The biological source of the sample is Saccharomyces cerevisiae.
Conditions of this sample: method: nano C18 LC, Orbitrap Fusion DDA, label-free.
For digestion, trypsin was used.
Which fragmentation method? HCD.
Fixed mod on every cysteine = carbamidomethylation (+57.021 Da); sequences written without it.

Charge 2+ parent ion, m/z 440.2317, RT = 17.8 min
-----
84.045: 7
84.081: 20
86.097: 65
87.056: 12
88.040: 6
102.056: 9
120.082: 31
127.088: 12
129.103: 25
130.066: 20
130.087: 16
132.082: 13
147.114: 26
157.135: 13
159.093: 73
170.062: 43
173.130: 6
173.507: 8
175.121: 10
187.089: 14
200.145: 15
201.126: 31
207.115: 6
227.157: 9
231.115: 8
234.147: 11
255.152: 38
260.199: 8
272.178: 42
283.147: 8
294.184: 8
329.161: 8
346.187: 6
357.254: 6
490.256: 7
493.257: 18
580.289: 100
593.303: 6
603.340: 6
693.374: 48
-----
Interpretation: WLSFNGR
Chance of being right: 0.99
Chemical formula: C41H58N12O10
Precursor mass error: +10.2 ppm
Cleavages seen: 5 of 6
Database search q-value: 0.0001
Taxon: Saccharomyces cerevisiae
Order taken from the database: N5-G6
What each peak is: 175.12 -> y1, 346.19 -> y3, 493.26 -> y4, 580.29 -> y5, 693.37 -> y6, 329.16 -> y3-NH3, 272.18 -> a2, 173.13 -> int. LS-CO, 201.13 -> int. LS, 86.10 -> immonium L/I, 87.06 -> immonium N, 120.08 -> immonium F, 159.09 -> immonium W